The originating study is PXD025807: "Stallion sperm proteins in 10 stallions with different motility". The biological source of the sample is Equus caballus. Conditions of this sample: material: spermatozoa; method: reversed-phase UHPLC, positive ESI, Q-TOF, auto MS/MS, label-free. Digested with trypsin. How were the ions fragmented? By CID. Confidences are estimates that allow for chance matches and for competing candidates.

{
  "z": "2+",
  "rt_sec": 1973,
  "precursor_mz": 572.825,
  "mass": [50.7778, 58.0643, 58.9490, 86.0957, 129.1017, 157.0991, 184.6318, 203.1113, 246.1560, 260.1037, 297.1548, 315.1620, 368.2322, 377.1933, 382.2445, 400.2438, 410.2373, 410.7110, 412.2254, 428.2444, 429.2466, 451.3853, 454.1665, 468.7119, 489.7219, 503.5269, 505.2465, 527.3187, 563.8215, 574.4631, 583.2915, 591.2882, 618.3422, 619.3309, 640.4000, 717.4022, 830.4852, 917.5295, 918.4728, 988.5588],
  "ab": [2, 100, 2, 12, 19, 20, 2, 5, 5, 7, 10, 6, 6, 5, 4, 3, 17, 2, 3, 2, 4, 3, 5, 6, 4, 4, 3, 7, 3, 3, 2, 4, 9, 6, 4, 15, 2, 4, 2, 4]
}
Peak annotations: 246.16 y2+ +AR, 377.19 y3+ +M, 505.25 y4+ +Q, 618.34 y5+ +I, 717.40 y6+ +V, 830.49 y7+ +L, 917.53 y8+ +S, 988.56 y9+ +A, 157.10 b1+ +(carb)-L, 315.16 b3+ +AS, 428.24 b4+ +L, 527.32 b5+ +V, 640.40 b6+ +I, 297.15 b3-H2O+, 410.24 b4-H2O+, 129.10 a1+, 563.82 precursor-H2O++, 260.10 int QM, 86.10 L/I immonium
Ranking:
- (carb)-LASLVIQMAR (90%)
Mods: carbamylation on the N-terminus
Elemental formula: C49H89N15O14S
Intensity explained: 47%
Cleavages seen: 8 of 9
Species: Equus caballus
Order not fixed by the main ion series: A9-R10